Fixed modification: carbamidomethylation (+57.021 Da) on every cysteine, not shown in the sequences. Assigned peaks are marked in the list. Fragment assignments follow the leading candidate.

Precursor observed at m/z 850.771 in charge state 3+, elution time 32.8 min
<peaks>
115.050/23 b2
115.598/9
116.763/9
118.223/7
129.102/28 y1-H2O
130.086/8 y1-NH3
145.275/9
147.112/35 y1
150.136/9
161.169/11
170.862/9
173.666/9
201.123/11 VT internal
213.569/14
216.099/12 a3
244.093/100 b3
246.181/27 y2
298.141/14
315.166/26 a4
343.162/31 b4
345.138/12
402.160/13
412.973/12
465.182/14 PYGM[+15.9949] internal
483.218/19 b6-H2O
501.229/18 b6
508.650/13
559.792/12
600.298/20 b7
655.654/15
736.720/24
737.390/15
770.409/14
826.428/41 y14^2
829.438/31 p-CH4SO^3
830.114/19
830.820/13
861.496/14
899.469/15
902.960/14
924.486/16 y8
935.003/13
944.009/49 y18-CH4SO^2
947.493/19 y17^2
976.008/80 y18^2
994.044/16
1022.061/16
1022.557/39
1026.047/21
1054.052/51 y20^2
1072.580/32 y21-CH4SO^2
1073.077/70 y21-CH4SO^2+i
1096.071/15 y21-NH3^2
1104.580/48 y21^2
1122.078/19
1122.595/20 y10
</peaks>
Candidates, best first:
1. GGEVTGVGGGKPFREPTPYGM[+15.9949]TLVK	very strong, 99%
Elemental formula: C113H180N30O35S
Calculated mass: 2549.2948 Da
Bond coverage: 12 of 24
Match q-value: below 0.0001
Precursor neutral mass: 2549.291 Da

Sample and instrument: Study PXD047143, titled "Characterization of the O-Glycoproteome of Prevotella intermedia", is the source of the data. Sample: Prevotella intermedia ATCC 25611 = DSM 20706. Proteolysis: trypsin. Instrument | Orbitrap Fusion Lumos.